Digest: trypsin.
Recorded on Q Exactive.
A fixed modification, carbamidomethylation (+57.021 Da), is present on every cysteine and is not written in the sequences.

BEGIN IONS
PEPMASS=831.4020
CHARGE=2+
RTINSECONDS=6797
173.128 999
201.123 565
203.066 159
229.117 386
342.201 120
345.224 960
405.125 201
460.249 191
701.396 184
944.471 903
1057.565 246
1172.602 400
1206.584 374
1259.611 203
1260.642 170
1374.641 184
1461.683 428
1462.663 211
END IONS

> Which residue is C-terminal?
Arginine, symbol R.

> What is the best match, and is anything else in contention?
SLSDSDINEQIDGLR (0.99)

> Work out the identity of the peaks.
a2 (173.128) | y3 (345.224) | y8 (944.471) | b2 (201.123) | y13 (1461.683) | y10 (1172.602) | internal DI (229.117) | y9 (1057.565) | y11 (1259.611) | internal SDSD (405.125) | y4 (460.249) | y6 (701.396) | y12 (1374.641) | internal SD (203.066)

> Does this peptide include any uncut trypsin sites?
It has none.

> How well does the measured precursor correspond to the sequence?
-0.6 ppm, based on a calculated m/z of 831.4025.

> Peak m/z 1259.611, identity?
m/z 1259.611 corresponds to y11, i.e. the last 11 residues (SDINEQIDGLR), charge 1+.